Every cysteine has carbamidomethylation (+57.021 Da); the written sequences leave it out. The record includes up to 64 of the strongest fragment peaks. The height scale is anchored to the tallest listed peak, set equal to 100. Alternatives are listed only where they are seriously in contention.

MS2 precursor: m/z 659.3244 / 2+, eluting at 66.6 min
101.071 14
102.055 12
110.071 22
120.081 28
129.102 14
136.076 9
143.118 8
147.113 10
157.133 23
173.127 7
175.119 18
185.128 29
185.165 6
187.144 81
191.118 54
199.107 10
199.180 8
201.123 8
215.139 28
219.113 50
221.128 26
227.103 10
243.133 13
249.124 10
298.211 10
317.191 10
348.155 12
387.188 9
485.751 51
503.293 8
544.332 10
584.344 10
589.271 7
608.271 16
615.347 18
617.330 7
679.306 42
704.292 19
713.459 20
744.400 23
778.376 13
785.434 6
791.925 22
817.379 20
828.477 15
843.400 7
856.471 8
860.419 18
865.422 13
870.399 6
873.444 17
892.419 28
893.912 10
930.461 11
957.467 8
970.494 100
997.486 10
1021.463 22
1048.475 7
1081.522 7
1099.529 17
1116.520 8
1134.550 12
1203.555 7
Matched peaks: 970.494 = y9, 191.118 = a2, 485.751 = y9++, 219.113 = b2, 120.081 = imm F, 744.400 = y7, 175.119 = y1, 873.444 = y8, 1099.529 = y10, 348.155 = b3, 102.055 = imm E, 317.191 = y3, 1081.522 = y10-H2O
Peptide matches:
#1 AFEPEEANLAAR, probability 99%
Formula: C57H88N16O20 | Calculated monoisotopic mass: 1316.6361 Da | Intensity explained: 34% | Cleavages seen: 6 of 11 | Residues the ladder does not order: A1-F2, E6-L9
Likely interfering peptide: ALLENVAGEM(+15.99)GAK, 2+, precursor 659.84. Ions: 147.113 = y1, 185.128 = b2, 298.211 = b3, 608.271 = y6, 679.306 = y7, 778.376 = y8, 892.419 = y9, 1021.463 = y10, 1134.550 = y11

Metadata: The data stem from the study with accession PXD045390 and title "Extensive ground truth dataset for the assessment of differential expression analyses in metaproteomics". Digestion protease: trypsin. The fragmentation method was HCD, and the measurements were made on Orbitrap Exploris 480.